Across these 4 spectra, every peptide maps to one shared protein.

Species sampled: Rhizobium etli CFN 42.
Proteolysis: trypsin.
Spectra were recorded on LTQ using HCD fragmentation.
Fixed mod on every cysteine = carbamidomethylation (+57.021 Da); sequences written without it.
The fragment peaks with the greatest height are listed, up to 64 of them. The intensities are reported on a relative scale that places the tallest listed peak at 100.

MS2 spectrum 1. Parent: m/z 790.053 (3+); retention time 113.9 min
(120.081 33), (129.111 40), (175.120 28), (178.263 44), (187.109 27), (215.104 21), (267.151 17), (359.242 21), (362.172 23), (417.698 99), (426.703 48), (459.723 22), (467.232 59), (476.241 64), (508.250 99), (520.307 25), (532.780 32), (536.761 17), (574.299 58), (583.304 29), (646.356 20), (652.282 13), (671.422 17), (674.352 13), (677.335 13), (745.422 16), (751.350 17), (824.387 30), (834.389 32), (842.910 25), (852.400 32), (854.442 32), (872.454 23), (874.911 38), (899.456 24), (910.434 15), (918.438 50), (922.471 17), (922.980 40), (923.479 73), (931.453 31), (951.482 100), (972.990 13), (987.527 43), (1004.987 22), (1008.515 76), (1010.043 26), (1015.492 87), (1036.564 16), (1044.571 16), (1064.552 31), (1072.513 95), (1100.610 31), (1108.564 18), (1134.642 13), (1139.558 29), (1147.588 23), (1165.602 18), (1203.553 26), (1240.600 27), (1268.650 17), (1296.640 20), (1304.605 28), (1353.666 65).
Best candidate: DRHGGEVTVLTMGPPM(+15.99)AEDALR
Assignment confidence: secure, 99%
Matched peaks: y_9++ (508.250); b_8-H2O++ (417.698); y_10 (1072.513); y_9 (1015.492); y_10-CH4SO (1008.515); b_13 (1353.666); b_9++ (476.241); b_9-H2O++ (467.232); b_11-H2O++ (574.299); y_8 (918.438); b_8++ (426.703); b_17-NH3++ (874.911); b_10++ (532.780); y_8-CH4SO (854.442); b_8 (852.400); b_8-H2O (834.389); b_10 (1064.552); y_11-CH4SO (1139.558); b_11++ (583.304); y_1 (175.120); y_12 (1304.605); y_12-CH4SO (1240.600); y_11 (1203.553); b_11-H2O (1147.588); y_8++ (459.723); y_3 (359.242); b_12 (1296.640); b_11 (1165.602); y_10++ (536.761); b_7 (751.350); a_12 (1268.650); a_10 (1036.564); b_6 (652.282); b_13++ (677.335); y_6 (674.352)

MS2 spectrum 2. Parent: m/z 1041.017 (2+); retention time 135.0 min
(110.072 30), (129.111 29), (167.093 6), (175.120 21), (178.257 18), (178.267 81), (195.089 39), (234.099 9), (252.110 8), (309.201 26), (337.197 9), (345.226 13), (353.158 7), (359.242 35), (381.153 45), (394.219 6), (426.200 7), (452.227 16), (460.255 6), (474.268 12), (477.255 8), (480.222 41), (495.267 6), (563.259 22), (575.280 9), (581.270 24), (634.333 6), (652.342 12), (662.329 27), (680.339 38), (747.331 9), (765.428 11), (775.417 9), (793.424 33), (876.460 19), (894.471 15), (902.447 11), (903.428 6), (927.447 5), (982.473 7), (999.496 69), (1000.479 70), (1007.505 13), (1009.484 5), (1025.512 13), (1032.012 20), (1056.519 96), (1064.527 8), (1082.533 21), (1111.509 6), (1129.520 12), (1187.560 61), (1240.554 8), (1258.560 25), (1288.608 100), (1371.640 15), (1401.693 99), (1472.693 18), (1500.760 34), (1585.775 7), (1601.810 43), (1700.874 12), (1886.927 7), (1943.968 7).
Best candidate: HGGEVTVLTMGPPMAEDALR
Assignment confidence: secure, 99%
Matched peaks: y_12 (1288.608); y_13 (1401.693); y_10 (1056.519); y_9 (999.496); y_11 (1187.560); b_4 (381.153); y_15 (1601.810); b_5 (480.222); b_2 (195.089); b_7 (680.339); y_3 (359.242); y_14 (1500.760); b_8 (793.424); Imm-H (110.072); b_7-H2O (662.329); b_6 (581.270); b_6-H2O (563.259); y_1 (175.120); b_11 (1082.533); precursor-H2O++ (1032.012); b_9-H2O (876.460); a_5 (452.227); b_9 (894.471); b_10-H2O (1007.505); b_10 (1025.512); y_16 (1700.874); a_7 (652.342); y_4 (474.268); y_8 (902.447); a_8 (765.428); b_3-H2O (234.099); b_8-H2O (775.417); b_3 (252.110); b_11-H2O (1064.527); y_9-NH3 (982.473); y_18 (1886.927); a_4 (353.158); y_19 (1943.968); a_2 (167.093)

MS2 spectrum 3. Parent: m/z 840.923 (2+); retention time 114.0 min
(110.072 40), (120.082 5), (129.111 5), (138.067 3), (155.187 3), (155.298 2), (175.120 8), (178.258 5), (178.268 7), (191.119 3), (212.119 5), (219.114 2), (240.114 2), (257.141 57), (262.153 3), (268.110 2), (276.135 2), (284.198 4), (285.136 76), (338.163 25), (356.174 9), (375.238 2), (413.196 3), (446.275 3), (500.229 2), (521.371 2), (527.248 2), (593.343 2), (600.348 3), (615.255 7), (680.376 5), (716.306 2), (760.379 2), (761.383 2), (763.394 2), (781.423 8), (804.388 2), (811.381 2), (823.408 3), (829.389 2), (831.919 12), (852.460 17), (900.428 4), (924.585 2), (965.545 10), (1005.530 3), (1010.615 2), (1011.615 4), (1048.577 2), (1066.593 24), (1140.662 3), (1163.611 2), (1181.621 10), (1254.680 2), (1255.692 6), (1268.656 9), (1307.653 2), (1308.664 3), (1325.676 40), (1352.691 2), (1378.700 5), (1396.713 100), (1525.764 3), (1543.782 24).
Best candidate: HFAGSDTLATSFALSR
Assignment confidence: secure, 99%
Matched peaks: y_14 (1396.713); b_2 (285.136); a_2 (257.141); Imm-H (110.072); y_13 (1325.676); b_3-H2O (338.163); y_15 (1543.782); y_10 (1066.593); y_8 (852.460); precursor-H2O++ (831.919); y_9 (965.545); y_11 (1181.621); b_3 (356.174); y_12 (1268.656); y_7 (781.423); y_1 (175.120); b_6 (615.255); y_6 (680.376); y_14-H2O (1378.700); Imm-F (120.082); b_9 (900.428); internal FA-CO (191.119); y_4 (446.275); y_2 (262.153); b_4 (413.196); y_15-H2O (1525.764); b_8-H2O (811.381); y_5 (593.343); y_10-H2O (1048.577); b_5 (500.229); internal FA (219.114); internal FAG (276.135); y_3 (375.238); b_8 (829.389); b_7 (716.306); y_11-H2O (1163.611); y_15-H2O++ (763.394)

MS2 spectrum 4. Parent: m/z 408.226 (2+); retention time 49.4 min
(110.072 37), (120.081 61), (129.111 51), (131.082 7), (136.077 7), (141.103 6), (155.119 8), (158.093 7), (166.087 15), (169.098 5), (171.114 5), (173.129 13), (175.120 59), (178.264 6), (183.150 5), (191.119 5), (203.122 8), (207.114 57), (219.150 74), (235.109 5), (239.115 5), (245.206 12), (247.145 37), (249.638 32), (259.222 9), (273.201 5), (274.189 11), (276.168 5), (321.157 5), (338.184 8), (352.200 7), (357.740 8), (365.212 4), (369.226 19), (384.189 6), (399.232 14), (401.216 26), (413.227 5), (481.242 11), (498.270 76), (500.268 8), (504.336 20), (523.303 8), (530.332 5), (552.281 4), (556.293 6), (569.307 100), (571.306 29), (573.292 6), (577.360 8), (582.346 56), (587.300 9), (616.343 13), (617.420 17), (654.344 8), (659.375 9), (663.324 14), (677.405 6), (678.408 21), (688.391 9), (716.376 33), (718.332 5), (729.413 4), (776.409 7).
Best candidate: VFAPPER
Assignment confidence: secure, 99%
Matched peaks: y_5 (569.307); y_4 (498.270); a_2 (219.150); Imm-F (120.081); y_1 (175.120); b_2 (247.145); y_6 (716.376); y_4++ (249.638); y_3 (401.216); y_4-NH3 (481.242); y_1-NH3 (158.093); internal AP-CO (141.103); y_3-NH3 (384.189); internal AP (169.098); y_5-NH3 (552.281)

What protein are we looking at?
Protein FixA (RHE_PD00224, Q8KIN8).

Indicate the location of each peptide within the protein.
DRHGGEVTVLTMGPPMAEDALR (50-71), HGGEVTVLTMGPPMAEDALR (52-71), HFAGSDTLATSFALSR (88-103), VFAPPER (235-241).

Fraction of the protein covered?
Residues covered: 45; residues in the protein: 282; coverage: 16%.